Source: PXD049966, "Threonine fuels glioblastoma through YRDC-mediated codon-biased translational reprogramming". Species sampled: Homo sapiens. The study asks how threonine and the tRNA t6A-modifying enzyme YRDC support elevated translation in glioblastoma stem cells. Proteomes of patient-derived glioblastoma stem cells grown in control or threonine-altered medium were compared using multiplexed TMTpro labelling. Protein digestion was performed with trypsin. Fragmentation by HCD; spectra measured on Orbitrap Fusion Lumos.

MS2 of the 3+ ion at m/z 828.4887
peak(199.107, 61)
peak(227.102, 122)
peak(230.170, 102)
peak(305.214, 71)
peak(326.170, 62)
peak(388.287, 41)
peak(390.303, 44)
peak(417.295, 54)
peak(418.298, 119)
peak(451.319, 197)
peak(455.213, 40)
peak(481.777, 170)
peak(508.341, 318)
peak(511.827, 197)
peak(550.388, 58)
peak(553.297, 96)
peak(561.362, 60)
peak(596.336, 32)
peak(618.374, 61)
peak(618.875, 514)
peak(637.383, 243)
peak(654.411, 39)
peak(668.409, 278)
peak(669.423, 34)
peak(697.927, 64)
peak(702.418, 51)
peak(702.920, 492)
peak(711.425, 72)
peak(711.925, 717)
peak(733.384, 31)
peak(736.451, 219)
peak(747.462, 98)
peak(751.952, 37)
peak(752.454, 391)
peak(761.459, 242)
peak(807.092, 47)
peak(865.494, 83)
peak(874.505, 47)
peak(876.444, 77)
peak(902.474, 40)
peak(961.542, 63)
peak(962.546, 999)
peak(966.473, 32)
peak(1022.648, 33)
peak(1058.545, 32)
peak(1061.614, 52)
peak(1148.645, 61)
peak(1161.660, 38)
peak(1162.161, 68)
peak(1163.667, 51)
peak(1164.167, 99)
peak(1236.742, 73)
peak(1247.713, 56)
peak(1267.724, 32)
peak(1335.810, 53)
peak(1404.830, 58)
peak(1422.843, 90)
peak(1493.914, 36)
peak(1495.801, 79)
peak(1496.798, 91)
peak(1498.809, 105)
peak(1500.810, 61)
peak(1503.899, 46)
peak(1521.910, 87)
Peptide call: [TMTpro]-IK[TMTpro]GDVDVSVPEVEGK[TMTpro] - 0.99
Modifications: a TMTpro tag on the N-terminus, a TMTpro tag on K2 and a TMTpro tag on K15
Calculated mass: 2482.4464 Da
Share of listed intensity explained: 78%
Bonds covered: 12 of 14
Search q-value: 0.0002
Protein: Neuroblast differentiation-associated protein AHNAK (AHNAK, Q09666)
Location: 2467-2481
Interpreted peaks: int PE-CO at 199.107, int PE at 227.102, whole tag at 305.214, int VPE at 326.170, a1+ at 390.303, b1+ at 418.298, y1+ at 451.319, int PEVE at 455.213, y6++ at 481.777, y2+ at 508.341, b4++ at 511.827, b5++ at 561.362, b6++ at 618.875, y3+ at 637.383, b7++ at 668.409, b8-H2O++ at 702.920, b8++ at 711.925, y4+ at 736.451, b9-H2O++ at 752.454, b9++ at 761.459, y5+ at 865.494, b11++ at 874.505, y6+ at 962.546, b4+ at 1022.648, y7+ at 1061.614, y8+ at 1148.645, b6+ at 1236.742, y9+ at 1247.713, b7+ at 1335.810, b8-H2O+ at 1404.830, b8+ at 1422.843, a9+ at 1493.914, b9-H2O+ at 1503.899, b9+ at 1521.910